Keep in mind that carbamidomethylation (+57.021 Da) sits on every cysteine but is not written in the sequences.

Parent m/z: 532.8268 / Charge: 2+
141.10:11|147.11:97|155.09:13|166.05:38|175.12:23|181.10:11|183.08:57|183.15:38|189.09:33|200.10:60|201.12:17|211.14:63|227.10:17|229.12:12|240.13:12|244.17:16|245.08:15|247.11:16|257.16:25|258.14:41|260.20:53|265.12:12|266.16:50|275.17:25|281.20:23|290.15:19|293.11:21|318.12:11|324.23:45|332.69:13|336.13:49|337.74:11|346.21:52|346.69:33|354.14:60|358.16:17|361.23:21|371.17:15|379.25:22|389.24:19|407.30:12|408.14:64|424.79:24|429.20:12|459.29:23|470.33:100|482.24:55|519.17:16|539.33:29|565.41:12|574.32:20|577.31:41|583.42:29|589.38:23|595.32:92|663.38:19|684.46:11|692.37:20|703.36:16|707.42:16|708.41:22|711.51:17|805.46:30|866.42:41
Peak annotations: {"y_1": 147.11, "y_2": 260.20, "y_4": 470.33, "y_5": 583.42, "y_6": 711.51, "y_7^2": 424.79, "b_3": 354.14, "b_4": 482.24, "b_5": 595.32, "b_6": 692.37, "b_6^2": 346.69, "b_7": 805.46, "b_3-H2O": 336.13, "b_5-H2O": 577.31, "a_2": 189.09, "internal IPL": 324.23, "internal HKI": 379.25}
Interpretation: SEHKIPLIK (0.99)
Molecular formula: C49H85N13O13
Monoisotopic mass: 1063.6390 Da
Bond coverage: 7 of 8
Termini: one end was not made by the enzyme
Order not fixed by the main ion series: S1-E2

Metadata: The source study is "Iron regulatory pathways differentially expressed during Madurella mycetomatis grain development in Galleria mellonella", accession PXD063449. Sample: Madurella mycetomatis. Sample details: strain: MM55; material: mycelia; treatment: iron limitation; time: 7 days; medium: iron-deplete yeast nitrogen base with glucose and glutamine, pH 6.5; extract: SDS lysate, FASP tryptic digest. Peptides were generated by digestion with trypsin. The fragmentation method was HCD, and the measurements were made on Q Exactive.